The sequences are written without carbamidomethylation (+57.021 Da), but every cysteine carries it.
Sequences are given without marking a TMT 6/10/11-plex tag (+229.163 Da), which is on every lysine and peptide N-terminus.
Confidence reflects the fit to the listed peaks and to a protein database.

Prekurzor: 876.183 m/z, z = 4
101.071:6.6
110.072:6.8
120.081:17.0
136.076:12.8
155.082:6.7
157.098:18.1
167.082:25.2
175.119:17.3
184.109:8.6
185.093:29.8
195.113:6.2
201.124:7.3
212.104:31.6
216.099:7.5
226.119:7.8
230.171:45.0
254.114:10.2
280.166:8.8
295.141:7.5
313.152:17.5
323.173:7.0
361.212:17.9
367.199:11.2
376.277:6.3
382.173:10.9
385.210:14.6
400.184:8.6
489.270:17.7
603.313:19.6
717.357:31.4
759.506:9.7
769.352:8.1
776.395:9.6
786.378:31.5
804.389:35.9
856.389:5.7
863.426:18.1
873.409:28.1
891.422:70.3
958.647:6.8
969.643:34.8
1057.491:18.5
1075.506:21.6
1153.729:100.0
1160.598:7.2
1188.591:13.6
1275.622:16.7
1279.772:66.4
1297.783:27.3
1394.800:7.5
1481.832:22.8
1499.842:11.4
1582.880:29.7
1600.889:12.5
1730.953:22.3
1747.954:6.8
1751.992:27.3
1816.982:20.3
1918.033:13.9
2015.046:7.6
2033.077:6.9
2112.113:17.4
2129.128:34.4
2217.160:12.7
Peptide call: MQNNSSPSISPNTS(ph)FTSDGSPSPLGGIKR
Conf.: uncertain
Next best: MQNNSSPSISPNTSFTSDGS(ph)PSPLGGIKR (outside chance); MQNNSSPSISPNT(ph)SFTSDGSPSPLGGIKR (outside chance)
Same sequence; the site is what is uncertain.
Protein's organism: Homo sapiens
Peak assignments (first sequence): 1153.729 y9, 891.422 b6, 1279.772 y11-H2O, 230.171 tag ion, 804.389 b5, 969.643 y7, 2129.128 y19-H3PO4, 212.104 PN internal, 786.378 b5-H2O, 717.357 b4, 185.093 SP internal, 1582.880 y14-H2O, 873.409 b6-H2O, 1297.783 y11, 167.082 SP-H2O internal, 1481.832 y13-H2O, 1075.506 b8, 1816.982 y16-H3PO4, 603.313 b3, 1057.491 b8-H2O, 157.098 SP-CO internal, 863.426 a6, 361.212 b1, 489.270 b2, 313.152 PNT internal, 175.119 y1, 120.081 F immonium, 1275.622 b10, 385.210 SPSI internal, 1918.033 y17-H3PO4, 1188.591 b9, 1600.889 y14, 1499.842 y13, 759.506 y5, 776.395 a5, 400.184 SPNT internal, 184.109 PN-CO internal, 1394.800 y12-H2O, 295.141 PNT-H2O internal, 216.099 NT internal, 201.124 SI internal, 1160.598 a9, 1747.954 y15, 101.071 Q immonium

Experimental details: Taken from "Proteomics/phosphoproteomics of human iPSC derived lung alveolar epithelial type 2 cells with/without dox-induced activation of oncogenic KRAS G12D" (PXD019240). The sample material stems from Homo sapiens. Experimental condition: strain: iPSC line with NKX2-1 GFP and SFTPC tdTomato reporters; material: iPSC-derived alveolar epithelial type 2 cells; genotype: doxycycline-inducible KRAS G12D in AAVS1; extract: phosphopeptide enrichment; tmt mix: doxycycline vs vehicle. Enzyme: trypsin. The instrument in this experiment was Q Exactive HF-X. The peak lists were processed by MaxQuant, which moves fragments of known charge to their 1+ m/z.